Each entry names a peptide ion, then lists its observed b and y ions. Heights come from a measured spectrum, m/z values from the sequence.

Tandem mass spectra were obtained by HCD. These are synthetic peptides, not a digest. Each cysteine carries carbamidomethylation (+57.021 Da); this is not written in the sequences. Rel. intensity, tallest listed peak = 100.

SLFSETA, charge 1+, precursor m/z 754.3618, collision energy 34
```text
665.314 | 3 b(6)+
564.266 | 3 b(5)+
554.246 | 3 y(5)+
435.224 | 12 b(4)+
407.177 | 5 y(4)+
348.192 | 36 b(3)+
320.145 | 3 y(3)+
201.123 | 100 b(2)+
191.103 | 42 y(2)+
```

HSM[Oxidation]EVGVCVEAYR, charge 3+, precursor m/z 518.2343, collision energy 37
```text
953.451 | 15 y(8)+
916.365 | 8 b(8)+
896.429 | 5 y(7)+
797.361 | 85 y(6)+
756.334 | 33 b(7)+
657.266 | 82 b(6)+
637.330 | 78 y(5)+
600.245 | 24 b(5)+
538.262 | 100 y(4)+
501.176 | 41 b(4)+
409.219 | 47 y(3)+
399.184 | 2 y(6)++
372.134 | 11 b(3)+
338.182 | 12 y(2)+
329.137 | 6 b(6)++
300.626 | 6 b(5)++
251.092 | 6 b(4)++
225.098 | 24 b(2)+
175.119 | 36 y(1)+
```

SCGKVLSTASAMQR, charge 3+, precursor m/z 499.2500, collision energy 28
```text
1063.556 | 2 y(10)+
964.488 | 3 y(9)+
904.456 | 4 b(9)+
851.404 | 11 y(8)+
833.419 | 10 b(8)+
764.372 | 11 y(7)+
732.371 | 9 b(7)+
704.855 | 3 y(13)++
663.324 | 36 y(6)+
645.339 | 17 b(6)+
624.840 | 16 y(12)++
592.287 | 100 y(5)+
532.255 | 9 b(5)+
505.255 | 39 y(4)+
496.247 | 3 b(10)++
452.731 | 2 b(9)++
434.218 | 38 y(3)+
433.186 | 4 b(4)+
417.213 | 5 b(8)++
382.690 | 2 y(7)++
366.689 | 2 b(7)++
332.166 | 3 y(6)++
323.173 | 5 b(6)++
305.091 | 1 b(3)+
303.178 | 10 y(2)+
296.647 | 7 y(5)++
253.131 | 2 y(4)++
248.070 | 17 b(2)+
217.613 | 2 y(3)++
175.119 | 8 y(1)+
```

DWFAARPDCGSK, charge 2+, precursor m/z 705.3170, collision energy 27
```text
1263.521 | 20 b(11)+
1176.489 | 8 b(10)+
1119.468 | 3 b(9)+
1108.520 | 54 y(10)+
961.452 | 51 y(9)+
959.437 | 64 b(8)+
890.415 | 25 y(8)+
844.410 | 4 b(7)+
819.378 | 14 y(7)+
747.357 | 31 b(6)+
663.277 | 36 y(6)+
647.803 | 100 y(11)++
554.764 | 45 y(10)++
520.219 | 9 b(4)+
481.230 | 12 y(9)++
451.197 | 74 y(4)+
449.182 | 24 b(3)+
302.114 | 68 b(2)+
291.166 | 9 y(3)+
234.145 | 9 y(2)+
147.113 | 17 y(1)+
```

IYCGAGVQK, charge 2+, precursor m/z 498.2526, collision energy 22
```text
882.414 | 22 y(8)+
849.392 | 1 b(8)+
721.334 | 1 b(7)+
719.350 | 100 y(7)+
565.244 | 1 b(5)+
559.320 | 28 y(6)+
502.298 | 3 y(5)+
441.711 | 21 y(8)++
437.185 | 13 b(3)+
431.261 | 4 y(4)+
360.179 | 15 y(7)++
277.155 | 36 b(2)+
275.171 | 3 y(2)+
147.113 | 3 y(1)+
```

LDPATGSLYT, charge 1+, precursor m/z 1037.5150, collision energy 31
```text
918.457 | 32 b(9)+
809.404 | 79 y(8)+
755.393 | 76 b(8)+
642.309 | 100 b(7)+
641.314 | 16 y(6)+
555.277 | 33 b(6)+
498.256 | 36 b(5)+
397.208 | 23 b(4)+
326.171 | 15 b(3)+
283.129 | 26 y(2)+
```

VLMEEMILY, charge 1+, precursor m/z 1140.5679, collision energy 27
```text
959.494 | 9 b(8)+
846.410 | 53 b(7)+
733.326 | 100 b(6)+
602.285 | 63 b(5)+
473.243 | 20 b(4)+
344.200 | 10 b(3)+
295.165 | 4 y(2)+
213.160 | 9 b(2)+
```

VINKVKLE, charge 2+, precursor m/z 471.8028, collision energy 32
```text
843.530 | 16 y(7)+
795.545 | 4 b(7)+
730.446 | 100 y(6)+
682.461 | 3 b(6)+
616.403 | 33 y(5)+
554.366 | 17 b(5)+
488.308 | 42 y(4)+
455.298 | 20 b(4)+
422.269 | 48 y(7)++
398.276 | 7 b(7)++
389.239 | 58 y(3)+
365.727 | 42 y(6)++
327.203 | 8 b(3)+
308.705 | 3 y(5)++
261.145 | 22 y(2)+
213.160 | 38 b(2)+
148.060 | 28 y(1)+
```

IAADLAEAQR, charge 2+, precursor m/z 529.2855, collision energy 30
```text
944.480 | 46 y(9)+
873.442 | 100 y(8)+
802.405 | 39 y(7)+
687.378 | 34 y(6)+
574.294 | 63 y(5)+
555.314 | 2 b(6)+
503.257 | 25 y(4)+
484.277 | 7 b(5)+
472.743 | 9 y(9)++
437.225 | 2 y(8)++
374.215 | 14 y(3)+
371.193 | 24 b(4)+
344.193 | 3 y(6)++
303.178 | 3 y(2)+
256.166 | 12 b(3)+
185.128 | 71 b(2)+
175.119 | 5 y(1)+
```

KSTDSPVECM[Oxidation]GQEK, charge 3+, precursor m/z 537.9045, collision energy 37
```text
996.412 | 4 y(8)+
897.344 | 43 y(7)+
844.405 | 13 b(8)+
768.302 | 21 y(6)+
715.362 | 27 b(7)+
616.294 | 15 b(6)+
608.271 | 20 y(5)+
519.241 | 100 b(5)+
461.235 | 31 y(4)+
432.209 | 11 b(4)+
404.214 | 3 y(3)+
308.650 | 4 b(6)++
276.155 | 17 y(2)+
216.134 | 4 b(2)+
147.113 | 14 y(1)+
```